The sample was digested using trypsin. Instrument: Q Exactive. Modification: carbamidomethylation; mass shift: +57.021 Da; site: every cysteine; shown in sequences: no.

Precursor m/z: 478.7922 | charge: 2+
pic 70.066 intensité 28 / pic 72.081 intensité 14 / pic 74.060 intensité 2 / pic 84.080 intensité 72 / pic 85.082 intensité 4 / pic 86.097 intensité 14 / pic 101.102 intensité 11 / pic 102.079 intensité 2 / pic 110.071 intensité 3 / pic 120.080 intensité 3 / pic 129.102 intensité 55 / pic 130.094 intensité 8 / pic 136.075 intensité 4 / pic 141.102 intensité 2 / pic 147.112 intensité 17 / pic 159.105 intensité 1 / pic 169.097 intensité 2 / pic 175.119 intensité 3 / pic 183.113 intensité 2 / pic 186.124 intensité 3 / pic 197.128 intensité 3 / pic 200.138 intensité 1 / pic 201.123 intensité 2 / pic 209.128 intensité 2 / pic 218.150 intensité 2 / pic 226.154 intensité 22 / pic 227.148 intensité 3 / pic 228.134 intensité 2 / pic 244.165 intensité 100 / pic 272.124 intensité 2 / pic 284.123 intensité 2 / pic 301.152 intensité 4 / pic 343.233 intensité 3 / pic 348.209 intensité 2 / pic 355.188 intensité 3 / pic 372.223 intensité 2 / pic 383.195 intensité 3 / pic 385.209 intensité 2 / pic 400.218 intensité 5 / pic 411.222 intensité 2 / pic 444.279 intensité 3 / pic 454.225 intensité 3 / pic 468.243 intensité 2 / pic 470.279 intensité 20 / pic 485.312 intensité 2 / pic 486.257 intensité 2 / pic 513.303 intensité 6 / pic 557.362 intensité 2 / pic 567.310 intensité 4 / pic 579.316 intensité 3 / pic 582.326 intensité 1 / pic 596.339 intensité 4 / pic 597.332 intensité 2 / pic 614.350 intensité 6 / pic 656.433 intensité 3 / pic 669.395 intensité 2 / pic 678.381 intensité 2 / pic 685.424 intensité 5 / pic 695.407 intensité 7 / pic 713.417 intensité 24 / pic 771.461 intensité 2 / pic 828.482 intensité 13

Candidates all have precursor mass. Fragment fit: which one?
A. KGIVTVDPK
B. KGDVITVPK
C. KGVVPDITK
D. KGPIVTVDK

(B)
Matched b and y ions by option: 6 for A, 14 for B, 5 for C and 4 for D.

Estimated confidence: 0.99
Peaks accounted for: Imm-P = 70.066, Imm-V = 72.081, Imm-T = 74.060, Imm-K-NH3 = 84.080, Imm-L/I = 86.097, y1-H2O = 129.102, y1 = 147.112, b2-NH3 = 169.097, internal-TV-H2O = 183.113, b2 = 186.124, internal-VP = 197.128, internal-TV = 201.123, y2-H2O = 226.154, y2 = 244.165, internal-GDV = 272.124, b3-NH3 = 284.123, b3 = 301.152, y3 = 343.233, b7-H2O²⁺ = 348.209, a4 = 372.223, b4-NH3 = 383.195, internal-GDVI = 385.209, b4 = 400.218, y4 = 444.279, prec-NH3²⁺ = 470.279, b5 = 513.303, y5 = 557.362, b6-H2O = 596.339, b6 = 614.350, y6 = 656.433, a7 = 685.424, b7-H2O = 695.407, b7 = 713.417, y7 = 771.461, y8 = 828.482